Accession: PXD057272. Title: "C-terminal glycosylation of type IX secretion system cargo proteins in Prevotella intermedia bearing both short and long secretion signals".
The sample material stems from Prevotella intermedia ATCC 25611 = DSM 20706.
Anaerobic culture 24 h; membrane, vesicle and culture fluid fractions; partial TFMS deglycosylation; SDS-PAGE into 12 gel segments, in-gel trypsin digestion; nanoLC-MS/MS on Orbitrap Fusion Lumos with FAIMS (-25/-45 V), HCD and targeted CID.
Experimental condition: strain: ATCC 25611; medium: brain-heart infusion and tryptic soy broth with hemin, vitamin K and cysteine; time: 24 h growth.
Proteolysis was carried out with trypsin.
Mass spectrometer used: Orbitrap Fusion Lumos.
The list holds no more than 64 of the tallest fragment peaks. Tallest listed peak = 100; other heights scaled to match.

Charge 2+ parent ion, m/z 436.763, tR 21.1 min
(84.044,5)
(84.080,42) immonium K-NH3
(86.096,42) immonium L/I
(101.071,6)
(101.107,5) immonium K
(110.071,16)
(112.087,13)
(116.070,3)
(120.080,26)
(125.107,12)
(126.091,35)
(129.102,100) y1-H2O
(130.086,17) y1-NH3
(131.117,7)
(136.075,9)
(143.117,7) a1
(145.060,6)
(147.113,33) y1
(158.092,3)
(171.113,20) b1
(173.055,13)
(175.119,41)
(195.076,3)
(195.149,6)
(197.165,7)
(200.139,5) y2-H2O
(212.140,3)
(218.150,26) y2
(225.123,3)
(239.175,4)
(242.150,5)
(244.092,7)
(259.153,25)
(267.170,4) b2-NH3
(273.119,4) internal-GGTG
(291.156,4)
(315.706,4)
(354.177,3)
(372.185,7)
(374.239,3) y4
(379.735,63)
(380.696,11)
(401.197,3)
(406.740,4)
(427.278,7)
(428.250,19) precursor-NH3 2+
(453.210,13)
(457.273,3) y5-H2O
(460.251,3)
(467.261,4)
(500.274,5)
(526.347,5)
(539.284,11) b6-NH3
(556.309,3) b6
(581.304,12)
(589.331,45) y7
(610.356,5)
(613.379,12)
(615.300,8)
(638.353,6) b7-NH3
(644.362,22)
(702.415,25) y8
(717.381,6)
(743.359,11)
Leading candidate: (+42.01)-KLGGTGVAK (prob. 0.90)
Mods: acetylation on the N-terminus
Elemental formula: C38H69N11O12
Theoretical neutral mass: 871.5127 Da